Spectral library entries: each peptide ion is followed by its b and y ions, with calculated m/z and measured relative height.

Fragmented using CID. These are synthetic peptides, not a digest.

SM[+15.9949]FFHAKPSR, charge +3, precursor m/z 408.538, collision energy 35
175.12 <4> y1
180.11 <1> y3^2
235.07 <12> b2
244.15 <1> y4^2
262.15 <1> y2
279.67 <3> y5^2
333.64 <2> b5^2
348.20 <13> y6^2
359.20 <15> y3
382.14 <6> b3
421.74 <17> y7^2
433.20 <4> b7^2
481.73 <1> b8^2
487.30 <3> y4
495.27 <100> y8^2
525.25 <1> b9^2
529.21 <1> b4
558.34 <3> y5
568.79 <9> y9^2
666.27 <1> b5
695.39 <1> y6
737.31 <1> b6
865.40 <1> b7

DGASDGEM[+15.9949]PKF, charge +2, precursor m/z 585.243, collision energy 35
166.09 <1> y1
173.06 <9> b2
244.09 <29> b3
294.18 <12> y2
331.12 <15> b4
334.16 <1> y5^2
362.67 <1> y6^2
391.23 <79> y3
420.18 <1> y7^2
446.15 <18> b5
463.70 <11> y8^2
499.22 <23> y9^2
502.70 <56> b10^2
503.17 <56> b6
527.73 <19> y10^2
538.27 <38> y4
632.22 <15> b7
667.31 <11> y5
724.33 <62> y6
779.25 <51> b8
839.36 <61> y7
876.30 <44> b9
926.39 <100> y8
997.43 <4> y9
1004.40 <9> b10
1054.45 <1> y10

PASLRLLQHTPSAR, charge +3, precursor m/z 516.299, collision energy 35
167.10 <1> y3^2
169.10 <6> b2
175.12 <5> y1
246.16 <2> y2
256.13 <2> b3
263.16 <1> b5^2
266.15 <1> y5^2
319.70 <3> b6^2
333.19 <4> y3
334.68 <17> y6^2
376.24 <4> b7^2
430.24 <100> y4
440.27 <29> b8^2
508.80 <37> b9^2
511.79 <3> y9^2
525.31 <3> b5
531.29 <33> y5
559.33 <72> b10^2
589.84 <3> y10^2
607.85 <1> b11^2
638.40 <3> b6
646.38 <7> y11^2
651.37 <8> b12^2
668.35 <38> y6
686.89 <4> b13^2
689.90 <79> y12^2
725.42 <47> y13^2
751.48 <7> b7
796.41 <4> y7
879.54 <25> b8
909.49 <1> y8
1016.60 <1> b9
1022.57 <1> y9
1117.65 <1> b10

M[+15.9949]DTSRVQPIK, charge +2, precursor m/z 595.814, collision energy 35
260.20 <4> y2
263.07 <4> b2
304.13 <1> b5^2
357.25 <57> y3
364.12 <2> b3
414.26 <3> y7^2
417.69 <20> b7^2
464.78 <65> y8^2
466.22 <34> b8^2
485.31 <8> y4
522.76 <24> b9^2
584.38 <24> y5
607.25 <4> b5
706.32 <17> b6
740.48 <3> y6
827.51 <4> y7
834.38 <100> b7
928.56 <7> y8
931.43 <2> b8
1043.58 <8> y9
1044.51 <39> b9

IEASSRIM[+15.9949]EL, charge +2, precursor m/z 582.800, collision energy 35
243.13 <49> b2
261.14 <8> y2
314.17 <8> b3
339.19 <2> y5^2
379.21 <2> b7^2
401.20 <4> b4
408.18 <10> y3
426.22 <3> y7^2
452.73 <11> b8^2
461.74 <18> y8^2
488.24 <2> b5
517.25 <100> b9^2
521.26 <10> y4
526.26 <36> y9^2
644.34 <11> b6
677.37 <7> y5
757.42 <12> b7
764.40 <12> y6
851.43 <25> y7
904.46 <30> b8
922.47 <79> y8
1033.50 <8> b9
1051.51 <6> y9

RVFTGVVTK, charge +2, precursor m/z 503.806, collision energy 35
147.11 <6> y1
248.16 <32> y2
252.16 <1> y5^2
256.18 <2> b2
281.16 <1> b5^2
330.70 <4> b6^2
347.23 <15> y3
376.22 <1> y7^2
380.23 <2> b7^2
425.76 <1> y8^2
430.75 <22> b8^2
446.30 <1> y4
503.32 <1> y5
561.31 <9> b5
604.37 <2> y6
660.38 <65> b6
751.43 <3> y7
759.45 <100> b7
850.50 <5> y8
860.50 <43> b8

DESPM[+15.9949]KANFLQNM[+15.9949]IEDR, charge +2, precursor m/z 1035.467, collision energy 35
290.15 <2> y2
332.11 <1> b3
419.19 <6> y3
429.16 <1> b4
445.19 <1> b8^2
532.27 <6> y4
575.27 <1> b10^2
576.20 <2> b5
648.31 <8> y10^2
679.31 <5> y5
696.32 <1> b12^2
704.29 <4> b6
747.87 <6> y12^2
775.33 <15> b7
793.35 <16> y6
821.39 <1> y13^2
826.38 <3> b14^2
869.92 <48> y14^2
889.37 <8> b8
913.43 <96> y15^2
921.41 <20> y7
948.41 <1> b16^2
977.95 <100> y16^2
1149.52 <7> b10
1181.56 <10> y9
1277.58 <5> b11
1295.60 <29> y10
1366.64 <36> y11
1391.63 <3> b12
1494.74 <5> y12
1538.66 <3> b13
1641.77 <1> y13
1651.75 <3> b14
1780.79 <5> b15
1895.81 <13> b16